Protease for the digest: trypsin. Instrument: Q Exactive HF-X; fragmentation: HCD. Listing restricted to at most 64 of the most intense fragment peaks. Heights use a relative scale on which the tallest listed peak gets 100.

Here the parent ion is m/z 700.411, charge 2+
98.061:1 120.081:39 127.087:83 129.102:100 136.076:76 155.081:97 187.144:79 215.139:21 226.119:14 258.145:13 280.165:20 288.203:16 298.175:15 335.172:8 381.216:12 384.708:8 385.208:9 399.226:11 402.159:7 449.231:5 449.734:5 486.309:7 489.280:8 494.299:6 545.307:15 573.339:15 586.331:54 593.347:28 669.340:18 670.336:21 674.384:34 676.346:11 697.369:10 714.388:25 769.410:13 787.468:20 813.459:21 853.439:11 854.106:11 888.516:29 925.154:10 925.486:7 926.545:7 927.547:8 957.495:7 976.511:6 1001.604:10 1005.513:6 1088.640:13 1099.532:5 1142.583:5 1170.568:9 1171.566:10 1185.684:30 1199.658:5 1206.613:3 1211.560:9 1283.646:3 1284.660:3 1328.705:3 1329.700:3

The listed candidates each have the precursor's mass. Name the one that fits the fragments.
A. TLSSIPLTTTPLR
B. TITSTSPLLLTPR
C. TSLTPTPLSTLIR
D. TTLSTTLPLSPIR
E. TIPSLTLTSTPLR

It is E, TIPSLTLTSTPLR. A count of matched b and y ions gives 6 for A, 4 for B, 1 for C, 1 for D and 12 for E.

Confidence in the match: 99%
Assigned peaks: {"288.203": "y2", "486.309": "y4", "573.339": "y5", "674.384": "y6", "787.468": "y7", "888.516": "y8", "1001.604": "y9", "1088.640": "y10", "1185.684": "y11", "593.347": "y11^2+", "215.139": "b2", "399.226": "b4", "381.216": "b4-H2O", "494.299": "b5-H2O", "187.144": "a2", "280.165": "int(IPS-H2O)", "298.175": "int(IPS)"}